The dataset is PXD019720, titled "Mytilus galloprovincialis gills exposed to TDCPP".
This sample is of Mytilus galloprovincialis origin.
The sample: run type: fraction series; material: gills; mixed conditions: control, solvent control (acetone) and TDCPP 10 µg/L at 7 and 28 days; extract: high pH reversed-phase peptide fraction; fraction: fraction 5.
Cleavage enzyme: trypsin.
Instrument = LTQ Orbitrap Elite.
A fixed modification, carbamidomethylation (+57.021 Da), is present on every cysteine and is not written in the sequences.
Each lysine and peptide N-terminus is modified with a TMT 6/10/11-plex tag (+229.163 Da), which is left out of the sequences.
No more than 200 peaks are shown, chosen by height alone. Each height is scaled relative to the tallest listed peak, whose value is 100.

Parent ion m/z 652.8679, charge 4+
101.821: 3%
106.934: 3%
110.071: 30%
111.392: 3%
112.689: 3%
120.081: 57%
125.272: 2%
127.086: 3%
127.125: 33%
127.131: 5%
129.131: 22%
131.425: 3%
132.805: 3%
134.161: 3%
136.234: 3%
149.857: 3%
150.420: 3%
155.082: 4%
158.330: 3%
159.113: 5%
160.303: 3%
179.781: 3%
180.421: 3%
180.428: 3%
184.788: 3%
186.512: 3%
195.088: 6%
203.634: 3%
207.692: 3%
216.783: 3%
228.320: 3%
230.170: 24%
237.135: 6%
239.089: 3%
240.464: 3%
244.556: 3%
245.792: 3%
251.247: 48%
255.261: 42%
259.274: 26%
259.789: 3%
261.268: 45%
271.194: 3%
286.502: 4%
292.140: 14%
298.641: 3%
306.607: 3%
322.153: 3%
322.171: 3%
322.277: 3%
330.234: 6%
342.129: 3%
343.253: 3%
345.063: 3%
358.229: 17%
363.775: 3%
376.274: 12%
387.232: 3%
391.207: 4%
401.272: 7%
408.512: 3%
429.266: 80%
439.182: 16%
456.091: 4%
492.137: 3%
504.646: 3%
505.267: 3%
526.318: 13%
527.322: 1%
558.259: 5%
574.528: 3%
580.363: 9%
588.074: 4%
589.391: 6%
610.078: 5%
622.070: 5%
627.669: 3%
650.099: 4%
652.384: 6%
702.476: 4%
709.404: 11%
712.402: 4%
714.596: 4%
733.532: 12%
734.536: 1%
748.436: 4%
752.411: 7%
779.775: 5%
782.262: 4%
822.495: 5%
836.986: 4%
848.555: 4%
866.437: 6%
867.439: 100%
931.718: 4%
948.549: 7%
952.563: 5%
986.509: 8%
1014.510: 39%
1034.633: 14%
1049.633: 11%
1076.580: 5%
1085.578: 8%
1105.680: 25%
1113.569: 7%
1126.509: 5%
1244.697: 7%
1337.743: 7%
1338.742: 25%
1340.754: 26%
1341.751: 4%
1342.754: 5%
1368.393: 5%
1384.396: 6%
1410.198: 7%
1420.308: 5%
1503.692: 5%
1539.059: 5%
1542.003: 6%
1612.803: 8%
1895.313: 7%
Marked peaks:
867.44,b6
429.27,b2
120.08,imm(F)
1014.51,b7
127.13,reporter
110.07,imm(H)
1105.68,y5
230.17,whole tag
129.13,reporter
358.23,b1
439.18,internal PPED
1034.63,y4
292.14,internal PGH
526.32,b3
376.27,y1
733.53,y2
986.51,a7
1085.58,a8
752.41,b5
1113.57,b8
401.27,a2
237.14,internal HV
195.09,internal GH
330.23,a1
127.13,reporter
155.08,internal PG
391.21,internal VPGH
848.56,y3
748.44,y9++
342.13,internal PED
127.09,internal PG-CO
527.32,b3 isotope
734.54,y2 isotope
Best candidate: QAPPEDFVPGHVAWDKK (very high)
PTMs: only the fixed ones | Molecular formula: C113[13C]12H189N26[15N]3O31 | Mass error: +0.3 ppm | Backbone bonds with an ion: 12 of 16 | From protein: EF-hand domain-containing protein 1 (MGAL_10B034900, A0A8B6DR40) | Protein positions: 1229-1245 | Organism: Mytilus galloprovincialis | Measured neutral mass: 2607.442 Da